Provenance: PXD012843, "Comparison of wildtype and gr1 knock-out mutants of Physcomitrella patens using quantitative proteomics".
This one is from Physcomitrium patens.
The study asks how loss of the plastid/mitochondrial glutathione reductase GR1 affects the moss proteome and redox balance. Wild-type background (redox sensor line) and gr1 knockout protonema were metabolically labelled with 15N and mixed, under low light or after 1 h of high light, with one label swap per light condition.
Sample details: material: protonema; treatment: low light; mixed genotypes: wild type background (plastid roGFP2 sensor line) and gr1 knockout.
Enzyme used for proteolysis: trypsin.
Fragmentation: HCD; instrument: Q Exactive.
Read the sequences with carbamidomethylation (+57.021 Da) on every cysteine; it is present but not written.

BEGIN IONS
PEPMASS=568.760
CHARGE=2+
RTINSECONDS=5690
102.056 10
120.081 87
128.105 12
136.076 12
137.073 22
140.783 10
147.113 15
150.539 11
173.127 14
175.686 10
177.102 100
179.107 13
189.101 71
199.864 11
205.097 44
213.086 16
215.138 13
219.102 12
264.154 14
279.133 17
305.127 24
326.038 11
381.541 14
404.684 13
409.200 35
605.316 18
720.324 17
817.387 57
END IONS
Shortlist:
* GFDPDTDLEK [90%]
Intensity explained: 54%
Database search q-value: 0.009
Source protein: 4-hydroxy-3-methylbut-2-enyl diphosphate reductase (LOC112287903, A0A2K1K026)
Location: 408-417
Neutral mass: 1135.505 Da
Residues the ladder does not order: G1-F2, P4-D5, T6-E9
Assignments: 102.056 Imm-E; 120.081 Imm-F; 147.113 y1; 177.102 a2; 205.097 b2; 213.086 int DP; 409.200 y7²⁺; 605.316 y5; 817.387 y7